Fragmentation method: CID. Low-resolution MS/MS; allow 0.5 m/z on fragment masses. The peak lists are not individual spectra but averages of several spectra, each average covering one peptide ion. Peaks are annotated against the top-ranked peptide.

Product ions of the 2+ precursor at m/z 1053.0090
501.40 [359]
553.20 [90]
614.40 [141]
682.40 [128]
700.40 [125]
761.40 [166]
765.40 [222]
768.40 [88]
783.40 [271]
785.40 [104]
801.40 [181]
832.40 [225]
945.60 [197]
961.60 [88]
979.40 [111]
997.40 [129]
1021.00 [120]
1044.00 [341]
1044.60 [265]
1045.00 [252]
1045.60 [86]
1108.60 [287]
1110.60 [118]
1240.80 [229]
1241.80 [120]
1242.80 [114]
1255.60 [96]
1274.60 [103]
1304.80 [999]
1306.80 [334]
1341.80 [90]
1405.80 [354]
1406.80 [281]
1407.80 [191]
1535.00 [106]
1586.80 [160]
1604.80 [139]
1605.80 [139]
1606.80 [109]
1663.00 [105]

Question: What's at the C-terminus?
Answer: It is lysine (K).

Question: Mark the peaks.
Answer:
y5: 501.40
y6: 614.40
y7: 761.40
y8: 832.40
y9: 945.60
y10: 1108.60
y12: 1304.80
y13: 1405.80
y16: 1663.00
b7: 700.40
b8: 801.40
b10: 997.40
b15: 1604.80
b6-H2O: 553.20
b7-H2O: 682.40
b8-H2O: 783.40
b10-H2O: 979.40
b12-H2O: 1255.60
b15-H2O: 1586.80
precursor-H2O++: 1044.00
y13 13C: 1406.80

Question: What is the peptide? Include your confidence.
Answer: SPEEGAETPVYLAM[+15.9949]LPEGAK
Conf.: high